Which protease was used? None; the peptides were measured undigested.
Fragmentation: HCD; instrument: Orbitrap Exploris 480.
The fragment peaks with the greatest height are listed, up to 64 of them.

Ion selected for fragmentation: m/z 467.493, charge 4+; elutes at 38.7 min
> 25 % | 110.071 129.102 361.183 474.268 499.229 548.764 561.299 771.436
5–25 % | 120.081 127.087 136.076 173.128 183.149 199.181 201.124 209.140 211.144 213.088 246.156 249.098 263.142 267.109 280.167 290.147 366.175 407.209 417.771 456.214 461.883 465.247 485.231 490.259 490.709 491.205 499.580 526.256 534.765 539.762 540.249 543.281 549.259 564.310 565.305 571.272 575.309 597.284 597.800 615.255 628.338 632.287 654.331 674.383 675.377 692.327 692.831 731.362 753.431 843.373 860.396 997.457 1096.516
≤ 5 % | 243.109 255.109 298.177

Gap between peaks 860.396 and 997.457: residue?
They sit 137.061 apart, and that matches histidine (H) (residue mass 137.059).

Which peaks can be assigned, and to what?
* 246.156 = y2 +RA
* 361.183 = y3 +D
* 474.268 = y4 +L
* 561.299 = y5 +S
* 674.383 = y6 +L
* 771.436 = y7 +P
* 632.287 = b5
* 366.175 = b6(2+) +V
* 860.396 = b7 +E
* 997.457 = b8 +H
* 499.229 = b8(2+)
* 1096.516 = b9 +V
* 548.764 = b9(2+)
* 597.284 = b10(2+) +P
* 753.431 = y7-H2O
* 615.255 = b5-NH3
* 843.373 = b7-NH3
* 539.762 = b9-H2O(2+)
* 540.249 = b9-NH3(2+)
* 173.128 = int. LS-CO
* 183.149 = int. PL-CO
* 201.124 = int. LS
* 211.144 = int. PL
* 243.109 = int. QN
* 249.098 = int. EH-H2O
* 267.109 = int. EH
* 280.167 = int. PLS-H2O
* 298.177 = int. PLS
* 465.247 = int. VEHV
* 110.071 = immonium H

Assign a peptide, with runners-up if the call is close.
KNM(ox)QNVEHVPLSLDRA
Probability: 0.99

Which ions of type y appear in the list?
y2, y3, y4, y5, y6 and y7.

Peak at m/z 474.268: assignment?
m/z 474.268 is assigned as y4, that is, the last 4 residues (LDRA), charge 1+.